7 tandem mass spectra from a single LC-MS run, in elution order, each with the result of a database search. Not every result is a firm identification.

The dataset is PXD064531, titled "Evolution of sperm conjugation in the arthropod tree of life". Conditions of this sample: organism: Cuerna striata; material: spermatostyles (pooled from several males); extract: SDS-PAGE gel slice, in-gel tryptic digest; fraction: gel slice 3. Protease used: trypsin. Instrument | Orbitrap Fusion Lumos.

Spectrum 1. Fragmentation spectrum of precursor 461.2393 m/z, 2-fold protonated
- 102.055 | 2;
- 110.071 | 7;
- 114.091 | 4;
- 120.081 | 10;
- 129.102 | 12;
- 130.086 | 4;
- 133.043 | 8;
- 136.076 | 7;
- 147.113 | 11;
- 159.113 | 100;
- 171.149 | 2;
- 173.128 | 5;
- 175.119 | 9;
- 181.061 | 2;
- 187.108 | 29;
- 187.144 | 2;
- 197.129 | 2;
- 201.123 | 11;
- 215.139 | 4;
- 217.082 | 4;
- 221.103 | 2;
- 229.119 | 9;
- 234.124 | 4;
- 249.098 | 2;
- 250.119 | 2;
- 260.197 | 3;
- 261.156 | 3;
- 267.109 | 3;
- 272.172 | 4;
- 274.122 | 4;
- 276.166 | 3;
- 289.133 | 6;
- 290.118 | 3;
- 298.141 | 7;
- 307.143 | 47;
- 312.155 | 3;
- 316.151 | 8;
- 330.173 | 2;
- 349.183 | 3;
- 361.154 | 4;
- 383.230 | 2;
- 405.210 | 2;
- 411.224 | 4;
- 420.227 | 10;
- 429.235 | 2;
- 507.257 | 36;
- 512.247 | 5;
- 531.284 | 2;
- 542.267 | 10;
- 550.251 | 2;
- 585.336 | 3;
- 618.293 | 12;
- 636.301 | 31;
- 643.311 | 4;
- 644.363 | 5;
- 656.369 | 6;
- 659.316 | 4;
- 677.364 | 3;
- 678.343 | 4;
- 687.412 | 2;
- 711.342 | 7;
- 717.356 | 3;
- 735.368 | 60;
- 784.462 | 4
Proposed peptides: {"SVVESLC(cam)K": 0.99}
Formula: C38H68N10O14S; Stretches of unproven order: S1-V2
Assigned peaks: imm. E at 102.055; y1-H2O at 129.102; y1-NH3 at 130.086; imm. C(cam) at 133.043; y1 at 147.113; a2 at 159.113; internal SL-CO at 173.128; b2 at 187.108; internal SL at 201.123; internal ES at 217.082; internal VE at 229.119; internal LC(cam) at 274.122; y2-H2O at 289.133; y2-NH3 at 290.118; internal VES-H2O at 298.141; y2 at 307.143; internal VES at 316.151; internal SLC(cam) at 361.154; y3 at 420.227; internal VESL at 429.235; y4 at 507.257; y5-H2O at 618.293; y5 at 636.301; y6-H2O at 717.356; y6 at 735.368

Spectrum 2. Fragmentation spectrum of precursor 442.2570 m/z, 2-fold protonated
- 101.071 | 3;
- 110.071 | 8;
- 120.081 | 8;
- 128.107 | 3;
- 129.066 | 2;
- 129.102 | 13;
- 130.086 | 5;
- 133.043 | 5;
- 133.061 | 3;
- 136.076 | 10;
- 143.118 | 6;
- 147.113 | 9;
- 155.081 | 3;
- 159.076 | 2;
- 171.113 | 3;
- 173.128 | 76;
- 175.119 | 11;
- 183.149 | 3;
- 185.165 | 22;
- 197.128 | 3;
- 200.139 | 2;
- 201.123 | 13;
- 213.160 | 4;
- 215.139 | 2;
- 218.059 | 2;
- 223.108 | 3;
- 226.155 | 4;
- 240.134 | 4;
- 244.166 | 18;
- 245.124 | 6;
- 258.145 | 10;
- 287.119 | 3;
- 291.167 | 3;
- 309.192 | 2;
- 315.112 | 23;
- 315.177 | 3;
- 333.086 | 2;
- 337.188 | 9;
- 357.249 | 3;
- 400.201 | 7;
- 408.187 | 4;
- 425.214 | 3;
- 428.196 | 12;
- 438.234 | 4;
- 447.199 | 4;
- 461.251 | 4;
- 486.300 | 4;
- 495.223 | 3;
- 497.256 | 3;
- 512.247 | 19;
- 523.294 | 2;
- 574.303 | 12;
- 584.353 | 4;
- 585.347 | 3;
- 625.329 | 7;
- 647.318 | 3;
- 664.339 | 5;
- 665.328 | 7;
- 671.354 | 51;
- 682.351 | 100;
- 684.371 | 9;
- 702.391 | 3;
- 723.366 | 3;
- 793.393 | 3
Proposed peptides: {"LVPGC(cam)IPK": 0.98}
Formula: C40H70N10O10S; Stretches of unproven order: L1-V2, G4-C5
Assigned peaks: y1-H2O at 129.102; y1-NH3 at 130.086; imm. C(cam) at 133.043; y1 at 147.113; a2 at 185.165; b2 at 213.160; y2-H2O at 226.155; y2 at 244.166; internal PGC(cam) at 315.112; y3 at 357.249; internal PGC(cam)I at 428.196; y5 at 574.303; y6 at 671.354

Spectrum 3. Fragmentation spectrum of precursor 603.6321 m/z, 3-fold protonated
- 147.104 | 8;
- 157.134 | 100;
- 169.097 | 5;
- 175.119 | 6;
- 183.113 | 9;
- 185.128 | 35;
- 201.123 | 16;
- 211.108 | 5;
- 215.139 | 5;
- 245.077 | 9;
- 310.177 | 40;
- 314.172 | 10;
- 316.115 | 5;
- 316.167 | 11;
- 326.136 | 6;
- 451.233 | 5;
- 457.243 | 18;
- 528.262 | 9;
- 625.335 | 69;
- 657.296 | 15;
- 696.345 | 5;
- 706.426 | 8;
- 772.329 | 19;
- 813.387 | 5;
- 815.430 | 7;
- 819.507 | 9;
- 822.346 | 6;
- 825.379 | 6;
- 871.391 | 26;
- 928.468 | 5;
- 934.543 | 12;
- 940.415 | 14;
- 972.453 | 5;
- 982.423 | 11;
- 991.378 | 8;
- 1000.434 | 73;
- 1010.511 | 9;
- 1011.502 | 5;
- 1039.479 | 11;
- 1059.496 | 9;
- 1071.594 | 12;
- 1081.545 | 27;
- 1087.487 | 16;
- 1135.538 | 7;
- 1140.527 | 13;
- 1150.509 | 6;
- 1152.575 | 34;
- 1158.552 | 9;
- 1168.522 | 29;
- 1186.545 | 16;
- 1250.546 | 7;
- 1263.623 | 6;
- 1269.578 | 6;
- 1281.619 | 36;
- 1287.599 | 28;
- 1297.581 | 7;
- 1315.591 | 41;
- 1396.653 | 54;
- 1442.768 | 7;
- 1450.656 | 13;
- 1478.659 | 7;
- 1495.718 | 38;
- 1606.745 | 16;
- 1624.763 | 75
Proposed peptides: {"AIEVDEAANRDPAFYK": 0.99}
Formula: C80H121N21O27; Stretches of unproven order: A1-I2, N9-D11, Y15-K16
Assigned peaks: a2 at 157.134; internal PA at 169.097; b2 at 185.128; internal DE at 245.077; y2 at 310.177; b3 at 314.172; internal DEA at 316.115; internal PAF at 316.167; y3 at 457.243; b5 at 528.262; y5 at 625.335; y8 at 1010.511; y9 at 1081.545; y10 at 1152.575; y11-H2O at 1263.623; b12 at 1281.619; y12 at 1396.653; y13 at 1495.718; y14-H2O at 1606.745; y14 at 1624.763

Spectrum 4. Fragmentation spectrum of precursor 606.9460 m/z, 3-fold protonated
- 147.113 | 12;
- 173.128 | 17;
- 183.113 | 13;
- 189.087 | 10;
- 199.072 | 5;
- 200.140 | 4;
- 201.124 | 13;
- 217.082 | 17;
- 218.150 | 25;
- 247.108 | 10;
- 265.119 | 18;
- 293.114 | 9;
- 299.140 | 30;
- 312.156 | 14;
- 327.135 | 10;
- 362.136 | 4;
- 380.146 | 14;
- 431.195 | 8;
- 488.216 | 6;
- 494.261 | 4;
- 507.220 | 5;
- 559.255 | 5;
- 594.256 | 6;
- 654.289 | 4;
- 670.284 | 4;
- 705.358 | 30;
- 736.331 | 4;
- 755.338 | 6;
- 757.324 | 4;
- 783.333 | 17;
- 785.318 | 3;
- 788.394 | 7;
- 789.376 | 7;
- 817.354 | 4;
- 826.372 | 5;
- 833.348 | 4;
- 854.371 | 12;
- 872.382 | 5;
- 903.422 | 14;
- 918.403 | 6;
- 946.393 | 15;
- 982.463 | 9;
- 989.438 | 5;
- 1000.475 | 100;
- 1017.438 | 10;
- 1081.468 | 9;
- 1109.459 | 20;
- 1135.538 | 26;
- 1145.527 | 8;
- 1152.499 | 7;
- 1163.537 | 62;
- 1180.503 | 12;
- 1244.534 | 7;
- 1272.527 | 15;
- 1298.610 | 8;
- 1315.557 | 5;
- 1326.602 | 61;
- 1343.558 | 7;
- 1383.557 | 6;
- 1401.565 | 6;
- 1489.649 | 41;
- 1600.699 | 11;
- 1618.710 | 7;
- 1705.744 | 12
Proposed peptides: {"LSEYYYPDMPNVEAK": 0.75}
Assigned peaks: y1 at 147.113; a2 at 173.128; b2-H2O at 183.113; internal SE-CO at 189.087; internal SE-H2O at 199.072; y2-H2O at 200.140; b2 at 201.124; internal SE at 217.082; y2 at 218.150; internal EY-CO at 265.119; internal EY at 293.114; internal YY-CO at 299.140; b3-H2O at 312.156; internal YY at 327.135; internal SEY-H2O at 362.136; internal SEY at 380.146; internal PDMPNV at 654.289; y12-H2O 2+ at 736.331; y7 at 788.394; y8 at 903.422; y9-H2O at 982.463; y9 at 1000.475; y10-H2O at 1145.527; y10 at 1163.537; y11 at 1326.602; y12 at 1489.649; y13-H2O at 1600.699; y13 at 1618.710; y14 at 1705.744

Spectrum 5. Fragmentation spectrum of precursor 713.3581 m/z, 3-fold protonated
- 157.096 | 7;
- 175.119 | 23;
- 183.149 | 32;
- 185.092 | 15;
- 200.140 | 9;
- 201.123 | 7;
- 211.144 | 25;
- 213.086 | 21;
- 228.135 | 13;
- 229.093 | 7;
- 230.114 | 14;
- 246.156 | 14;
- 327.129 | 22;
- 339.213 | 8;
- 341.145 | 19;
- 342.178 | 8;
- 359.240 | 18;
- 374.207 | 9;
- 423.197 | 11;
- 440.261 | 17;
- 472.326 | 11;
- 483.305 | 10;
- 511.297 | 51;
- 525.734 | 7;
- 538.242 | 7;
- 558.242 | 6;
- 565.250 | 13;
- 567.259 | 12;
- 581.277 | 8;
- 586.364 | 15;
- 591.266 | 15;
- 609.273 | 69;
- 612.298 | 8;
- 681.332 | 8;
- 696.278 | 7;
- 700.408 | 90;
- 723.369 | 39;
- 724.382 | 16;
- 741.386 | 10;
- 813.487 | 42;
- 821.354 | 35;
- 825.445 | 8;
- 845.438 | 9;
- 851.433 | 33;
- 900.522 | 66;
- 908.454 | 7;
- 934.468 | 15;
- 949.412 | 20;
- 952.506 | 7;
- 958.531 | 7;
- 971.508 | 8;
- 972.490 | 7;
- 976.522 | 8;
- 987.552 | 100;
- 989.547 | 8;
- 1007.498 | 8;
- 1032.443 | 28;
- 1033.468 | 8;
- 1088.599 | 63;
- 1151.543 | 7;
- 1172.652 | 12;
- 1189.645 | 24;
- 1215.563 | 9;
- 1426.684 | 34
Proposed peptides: {"RIST(ph)APDQTTSSINNIIAR": 0.55, "RIS(ph)TAPDQTTSSINNIIAR": 0.45}
Assigned peaks under the best match: y1 at 175.119; internal PD-CO at 185.092; internal IN-CO at 200.140; internal IS at 201.123; internal PD at 213.086; internal IN at 228.135; internal NN at 229.093; internal QT at 230.114; y2 at 246.156; b3-H2O at 339.213; internal PDQ at 341.145; internal INN at 342.178; y3 at 359.240; b4-H3PO4 at 440.261; y4 at 472.326; b5-H3PO4 at 511.297; b9 2+ at 525.734; b4 at 538.242; b10-H2O 2+ at 567.259; a5 at 581.277; y5 at 586.364; b5-H2O at 591.266; b5 at 609.273; y6 at 700.408; b7-H3PO4 at 723.369; y7 at 813.487; b7 at 821.354; b8-H3PO4 at 851.433; y8 at 900.522; b8 at 949.412; y9 at 987.552; b9-H2O at 1032.443; y10 at 1088.599; y11 at 1189.645

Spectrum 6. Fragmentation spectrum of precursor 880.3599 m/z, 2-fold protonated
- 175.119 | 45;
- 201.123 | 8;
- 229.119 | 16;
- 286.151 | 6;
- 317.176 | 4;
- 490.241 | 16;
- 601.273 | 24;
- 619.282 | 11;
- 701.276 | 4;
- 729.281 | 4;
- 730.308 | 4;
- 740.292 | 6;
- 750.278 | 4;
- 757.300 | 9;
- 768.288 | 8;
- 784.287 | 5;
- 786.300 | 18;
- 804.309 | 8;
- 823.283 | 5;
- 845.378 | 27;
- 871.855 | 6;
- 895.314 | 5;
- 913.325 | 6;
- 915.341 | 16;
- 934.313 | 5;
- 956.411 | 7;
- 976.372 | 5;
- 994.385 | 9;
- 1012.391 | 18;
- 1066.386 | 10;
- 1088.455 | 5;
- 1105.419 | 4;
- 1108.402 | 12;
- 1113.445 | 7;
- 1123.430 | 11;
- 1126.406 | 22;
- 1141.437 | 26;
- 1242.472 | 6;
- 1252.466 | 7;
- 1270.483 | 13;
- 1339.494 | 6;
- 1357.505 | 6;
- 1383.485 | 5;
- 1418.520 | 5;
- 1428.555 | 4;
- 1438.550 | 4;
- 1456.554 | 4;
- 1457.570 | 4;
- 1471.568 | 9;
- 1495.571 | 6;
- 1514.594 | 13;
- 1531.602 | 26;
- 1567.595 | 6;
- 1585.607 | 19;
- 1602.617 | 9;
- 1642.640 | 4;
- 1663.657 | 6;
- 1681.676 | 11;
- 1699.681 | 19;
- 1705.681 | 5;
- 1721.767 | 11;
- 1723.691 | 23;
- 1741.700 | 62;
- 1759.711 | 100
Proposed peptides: {"VELYEGGEPEEWER + a calcium ion in place of two protons (+37.947 Da) (site open)": 0.90}
Assigned peaks: y1 at 175.119; a2 at 201.123; b2 at 229.119; y2-H2O at 286.151; y3 at 490.241; y4-H2O at 601.273; y4 at 619.282; b6 at 729.281; y5-H2O at 730.308; y12-H2O 2+ at 757.300; b7-H2O at 768.288; b7 at 786.300; y6 at 845.378; precursor-NH3 2+ at 871.855; b8 at 915.341; y7-H2O at 956.411; b9-H2O at 994.385; b9 at 1012.391; y9 at 1088.455; a10 at 1113.445; b10-H2O at 1123.430; b10 at 1141.437; b11-H2O at 1252.466; b11 at 1270.483; y11 at 1418.520; a12 at 1428.555; b12-H2O at 1438.550; b12 at 1456.554; b12 isotope at 1457.570; y12 at 1531.602; b13-H2O at 1567.595; b13 at 1585.607; y13-H2O at 1642.640; precursor at 1759.711

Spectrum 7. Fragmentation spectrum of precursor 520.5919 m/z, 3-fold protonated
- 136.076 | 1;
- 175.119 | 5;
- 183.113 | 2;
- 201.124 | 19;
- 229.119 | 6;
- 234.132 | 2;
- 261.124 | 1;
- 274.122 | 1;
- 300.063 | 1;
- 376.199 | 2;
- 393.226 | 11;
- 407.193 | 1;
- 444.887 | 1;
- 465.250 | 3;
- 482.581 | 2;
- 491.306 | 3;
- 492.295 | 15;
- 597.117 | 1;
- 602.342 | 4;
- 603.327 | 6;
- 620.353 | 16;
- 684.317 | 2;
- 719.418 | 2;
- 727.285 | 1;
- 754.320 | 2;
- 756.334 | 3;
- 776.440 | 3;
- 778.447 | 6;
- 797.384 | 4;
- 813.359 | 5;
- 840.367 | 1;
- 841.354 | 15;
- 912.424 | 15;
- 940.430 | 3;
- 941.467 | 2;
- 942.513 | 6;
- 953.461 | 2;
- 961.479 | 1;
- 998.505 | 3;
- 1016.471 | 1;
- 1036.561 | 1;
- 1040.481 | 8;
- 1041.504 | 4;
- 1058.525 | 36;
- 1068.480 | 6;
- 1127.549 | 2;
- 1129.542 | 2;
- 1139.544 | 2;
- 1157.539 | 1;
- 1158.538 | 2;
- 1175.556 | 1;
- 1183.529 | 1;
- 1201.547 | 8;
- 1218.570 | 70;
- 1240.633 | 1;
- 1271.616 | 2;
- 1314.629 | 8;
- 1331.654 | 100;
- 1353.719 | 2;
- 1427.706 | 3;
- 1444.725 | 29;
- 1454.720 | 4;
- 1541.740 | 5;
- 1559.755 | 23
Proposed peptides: no confident match